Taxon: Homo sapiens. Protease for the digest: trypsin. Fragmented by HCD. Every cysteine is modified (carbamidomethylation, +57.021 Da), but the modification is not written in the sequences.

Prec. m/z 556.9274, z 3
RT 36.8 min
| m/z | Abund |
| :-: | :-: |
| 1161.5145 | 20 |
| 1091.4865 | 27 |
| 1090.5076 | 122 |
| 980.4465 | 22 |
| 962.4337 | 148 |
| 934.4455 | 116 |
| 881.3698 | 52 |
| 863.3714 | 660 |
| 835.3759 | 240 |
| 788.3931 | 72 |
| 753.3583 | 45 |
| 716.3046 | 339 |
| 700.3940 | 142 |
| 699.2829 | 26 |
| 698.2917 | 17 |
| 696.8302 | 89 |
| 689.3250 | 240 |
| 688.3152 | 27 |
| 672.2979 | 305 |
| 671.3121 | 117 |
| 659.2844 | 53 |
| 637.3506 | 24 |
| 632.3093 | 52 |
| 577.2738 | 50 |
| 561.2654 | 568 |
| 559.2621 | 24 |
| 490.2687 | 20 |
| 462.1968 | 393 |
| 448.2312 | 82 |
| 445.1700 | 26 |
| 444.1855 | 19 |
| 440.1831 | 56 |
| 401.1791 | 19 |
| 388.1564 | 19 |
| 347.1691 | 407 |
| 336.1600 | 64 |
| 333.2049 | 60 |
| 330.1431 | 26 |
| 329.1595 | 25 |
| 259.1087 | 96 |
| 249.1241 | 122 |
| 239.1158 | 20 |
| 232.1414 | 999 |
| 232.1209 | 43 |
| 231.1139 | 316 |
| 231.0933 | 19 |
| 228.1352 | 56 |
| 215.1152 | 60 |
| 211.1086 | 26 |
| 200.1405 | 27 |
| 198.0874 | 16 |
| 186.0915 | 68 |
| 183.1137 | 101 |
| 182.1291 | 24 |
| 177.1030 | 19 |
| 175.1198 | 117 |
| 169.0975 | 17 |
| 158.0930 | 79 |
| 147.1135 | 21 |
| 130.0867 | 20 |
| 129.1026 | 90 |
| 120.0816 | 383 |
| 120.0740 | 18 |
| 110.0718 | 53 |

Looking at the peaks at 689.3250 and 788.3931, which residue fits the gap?
With a residue mass of 99.0684, valine (V) matches the gap of 99.0681.

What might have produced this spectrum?
EFEDRGFVQVDDGR (prob. 99%)

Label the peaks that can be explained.
175.12  y(1)
232.14  y(2)
347.17  y(3)
462.20  y(4)
561.27  y(5)
689.33  y(6)
788.39  y(7)
632.31  y(11)(2+)
696.83  y(12)(2+)
980.45  b(8)
158.09  y(1)-17
215.12  y(2)-17
329.16  y(3)-18
330.14  y(3)-17
444.19  y(4)-18
445.17  y(4)-17
671.31  y(6)-18
672.30  y(6)-17
336.16  y(6)-18(2+)
688.32  y(12)-17(2+)
259.11  b(2)-18
388.16  b(3)-18
659.28  b(5)-18
716.30  b(6)-18
863.37  b(7)-18
962.43  b(8)-18
1090.51  b(9)-18
1091.49  b(9)-17
249.12  a(2)
200.14  internal VQ-28
228.14  internal VQ
401.18  internal EDR
120.08  F immonium

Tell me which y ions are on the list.
y1, y2, y3, y4, y5, y6, y7, y11 and y12.

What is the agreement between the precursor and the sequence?
The deviation from the calculated m/z of 556.9253 is +3.8 ppm.

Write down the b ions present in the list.
b8.

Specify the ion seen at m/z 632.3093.
The ion y(11)(2+) accounts for m/z 632.3093: the last 11 residues (DRGFVQVDDGR), charge 2+.